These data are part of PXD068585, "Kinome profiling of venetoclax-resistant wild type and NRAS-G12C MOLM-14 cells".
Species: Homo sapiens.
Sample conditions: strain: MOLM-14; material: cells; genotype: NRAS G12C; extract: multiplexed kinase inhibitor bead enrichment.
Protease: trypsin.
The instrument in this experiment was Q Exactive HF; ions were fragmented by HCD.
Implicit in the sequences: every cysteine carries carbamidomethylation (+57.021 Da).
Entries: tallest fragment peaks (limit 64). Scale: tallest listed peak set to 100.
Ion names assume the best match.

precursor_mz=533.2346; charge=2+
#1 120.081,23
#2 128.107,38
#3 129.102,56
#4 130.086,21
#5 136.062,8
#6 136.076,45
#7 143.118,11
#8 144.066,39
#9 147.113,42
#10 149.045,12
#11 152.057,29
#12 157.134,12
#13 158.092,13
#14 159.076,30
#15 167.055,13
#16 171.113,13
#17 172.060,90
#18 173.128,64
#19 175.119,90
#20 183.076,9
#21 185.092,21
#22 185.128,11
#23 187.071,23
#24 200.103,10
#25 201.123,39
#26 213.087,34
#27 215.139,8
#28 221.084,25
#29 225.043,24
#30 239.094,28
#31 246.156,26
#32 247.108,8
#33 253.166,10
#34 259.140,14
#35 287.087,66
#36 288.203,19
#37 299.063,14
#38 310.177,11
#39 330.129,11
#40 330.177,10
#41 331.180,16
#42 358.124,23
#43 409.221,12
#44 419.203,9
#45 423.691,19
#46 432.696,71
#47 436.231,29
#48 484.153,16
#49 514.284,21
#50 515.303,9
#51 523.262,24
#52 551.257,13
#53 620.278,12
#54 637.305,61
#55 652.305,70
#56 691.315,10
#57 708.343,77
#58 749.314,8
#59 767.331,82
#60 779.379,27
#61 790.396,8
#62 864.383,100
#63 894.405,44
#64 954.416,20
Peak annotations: 175.119 -> y1, 246.156 -> y2, 409.221 -> y3, 523.262 -> y4, 637.305 -> y5, 708.343 -> y6, 779.379 -> y7, 894.405 -> y8, 172.060 -> b1, 287.087 -> b2, 358.124 -> b3, 158.092 -> y1-NH3, 620.278 -> y5-NH3, 691.315 -> y6-NH3, 144.066 -> a1, 330.129 -> a3, 136.076 -> imm(Y)
Best match: [Acetyl]-EDAANNYAR
Conf.: 90%
Molecular formula: C43H64N14O18
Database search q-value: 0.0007
Neutral mass: 1064.455 Da
Residues the ladder does not order: none